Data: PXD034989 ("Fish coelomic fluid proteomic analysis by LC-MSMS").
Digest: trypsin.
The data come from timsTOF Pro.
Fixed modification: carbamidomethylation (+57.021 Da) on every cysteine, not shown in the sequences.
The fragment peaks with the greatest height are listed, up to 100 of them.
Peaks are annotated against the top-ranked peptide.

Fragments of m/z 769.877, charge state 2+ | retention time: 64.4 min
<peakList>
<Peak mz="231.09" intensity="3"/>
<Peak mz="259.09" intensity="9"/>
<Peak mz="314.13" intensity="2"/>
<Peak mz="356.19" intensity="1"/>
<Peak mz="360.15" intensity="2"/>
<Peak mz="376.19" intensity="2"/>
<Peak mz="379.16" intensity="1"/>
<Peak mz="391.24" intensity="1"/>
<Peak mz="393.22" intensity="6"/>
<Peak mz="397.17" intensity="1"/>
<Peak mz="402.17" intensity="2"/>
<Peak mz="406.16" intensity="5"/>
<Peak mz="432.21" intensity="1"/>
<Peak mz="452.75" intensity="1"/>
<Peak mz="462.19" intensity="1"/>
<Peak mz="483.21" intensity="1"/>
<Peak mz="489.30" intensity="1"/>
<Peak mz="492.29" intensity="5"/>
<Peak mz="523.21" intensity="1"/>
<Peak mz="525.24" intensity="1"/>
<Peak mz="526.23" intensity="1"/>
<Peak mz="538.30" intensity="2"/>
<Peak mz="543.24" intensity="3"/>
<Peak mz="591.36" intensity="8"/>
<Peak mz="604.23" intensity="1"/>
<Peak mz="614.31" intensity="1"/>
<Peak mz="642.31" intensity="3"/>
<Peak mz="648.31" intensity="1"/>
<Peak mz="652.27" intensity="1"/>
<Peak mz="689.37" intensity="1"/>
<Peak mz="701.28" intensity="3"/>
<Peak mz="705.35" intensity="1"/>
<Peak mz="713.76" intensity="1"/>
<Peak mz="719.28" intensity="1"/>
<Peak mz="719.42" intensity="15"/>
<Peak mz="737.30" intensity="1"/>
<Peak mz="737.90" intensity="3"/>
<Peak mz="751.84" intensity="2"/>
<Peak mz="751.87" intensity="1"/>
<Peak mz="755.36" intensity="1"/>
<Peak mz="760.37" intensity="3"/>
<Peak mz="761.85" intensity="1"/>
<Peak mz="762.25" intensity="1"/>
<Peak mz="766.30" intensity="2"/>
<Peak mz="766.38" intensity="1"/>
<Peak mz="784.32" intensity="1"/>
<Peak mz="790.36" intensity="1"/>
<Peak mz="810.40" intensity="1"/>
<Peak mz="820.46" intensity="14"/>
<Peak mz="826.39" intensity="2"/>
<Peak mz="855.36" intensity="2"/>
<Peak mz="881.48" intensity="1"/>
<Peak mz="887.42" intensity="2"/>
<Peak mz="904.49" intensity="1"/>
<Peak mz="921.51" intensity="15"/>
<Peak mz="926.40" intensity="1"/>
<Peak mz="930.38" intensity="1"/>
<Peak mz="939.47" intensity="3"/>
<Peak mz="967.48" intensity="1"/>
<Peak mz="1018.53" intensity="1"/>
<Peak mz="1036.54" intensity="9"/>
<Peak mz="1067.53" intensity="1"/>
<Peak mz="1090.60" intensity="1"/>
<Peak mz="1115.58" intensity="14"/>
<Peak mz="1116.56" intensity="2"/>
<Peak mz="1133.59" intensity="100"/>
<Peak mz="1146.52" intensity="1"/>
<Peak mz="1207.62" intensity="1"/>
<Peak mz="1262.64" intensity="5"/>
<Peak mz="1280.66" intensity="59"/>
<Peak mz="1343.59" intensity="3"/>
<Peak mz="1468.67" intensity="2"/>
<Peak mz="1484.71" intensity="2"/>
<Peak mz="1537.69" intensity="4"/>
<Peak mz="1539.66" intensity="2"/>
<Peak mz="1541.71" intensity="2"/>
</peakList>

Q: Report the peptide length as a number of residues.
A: The peptide is 13 residues long.

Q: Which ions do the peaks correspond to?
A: a2 231.09, b2 259.09, int. PDT 314.13, int. FPD 360.15, y3-NH3 376.19, y3 393.22, b3 406.16, y8-NH3²⁺ 452.75, y4 492.29, int. PDTTQ 543.24, y5 591.36, int. PDTTQV 642.31, b6-H2O 701.28, y12²⁺ 705.35, b6 719.28, y6 719.42, y7 820.46, y8-NH3 904.49, y8 921.51, b8-H2O 930.38, y9-H2O 1018.53, y9 1036.54, y10-H2O 1115.58, y10-NH3 1116.56, y10 1133.59, b10 1146.52, y11-H2O 1262.64, y11 1280.66

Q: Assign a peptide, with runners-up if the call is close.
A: EEFPDTTQVVFAR, confident, 99%